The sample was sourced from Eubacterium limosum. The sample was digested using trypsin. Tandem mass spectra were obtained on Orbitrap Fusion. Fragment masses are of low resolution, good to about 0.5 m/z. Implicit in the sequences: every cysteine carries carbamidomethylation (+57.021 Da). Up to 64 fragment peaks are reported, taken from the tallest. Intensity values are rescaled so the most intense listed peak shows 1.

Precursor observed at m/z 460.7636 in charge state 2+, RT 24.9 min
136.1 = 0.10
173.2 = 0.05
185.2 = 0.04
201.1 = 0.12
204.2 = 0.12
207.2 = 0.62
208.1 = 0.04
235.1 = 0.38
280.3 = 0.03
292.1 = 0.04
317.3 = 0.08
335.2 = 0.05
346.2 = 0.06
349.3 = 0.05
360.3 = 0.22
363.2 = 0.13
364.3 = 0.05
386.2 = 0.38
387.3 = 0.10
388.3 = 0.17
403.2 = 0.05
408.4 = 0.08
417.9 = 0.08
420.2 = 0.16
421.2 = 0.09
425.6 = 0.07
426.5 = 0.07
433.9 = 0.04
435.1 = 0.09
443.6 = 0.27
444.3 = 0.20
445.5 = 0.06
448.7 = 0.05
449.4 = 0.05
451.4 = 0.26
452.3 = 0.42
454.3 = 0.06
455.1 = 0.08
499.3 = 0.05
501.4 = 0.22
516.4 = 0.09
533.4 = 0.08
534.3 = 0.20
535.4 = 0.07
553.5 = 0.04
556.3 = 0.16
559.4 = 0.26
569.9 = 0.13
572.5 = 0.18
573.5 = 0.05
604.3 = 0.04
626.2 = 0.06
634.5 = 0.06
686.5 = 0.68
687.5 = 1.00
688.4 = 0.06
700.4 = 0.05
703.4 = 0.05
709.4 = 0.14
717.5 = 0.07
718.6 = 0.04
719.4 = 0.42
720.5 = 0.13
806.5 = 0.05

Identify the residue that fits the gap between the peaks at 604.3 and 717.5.
Subtraction gives 113.2, which matches the residue mass of leucine or isoleucine (L/I) (113.1).

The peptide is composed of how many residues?
It contains 9 residues.

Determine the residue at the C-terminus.
K, lysine.

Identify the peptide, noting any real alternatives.
AYNAIALGK (99%)

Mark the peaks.
686.5,y7
207.2,a2
235.1,b2
501.4,y5
572.5,y6
388.3,y4
420.2,b4
204.2,y2
136.1,imm(Y)
533.4,b5
317.3,y3
717.5,b7
700.4,b7-NH3
403.2,b4-NH3
349.3,b3
573.5,y6 isotope
604.3,b6
718.6,b7 isotope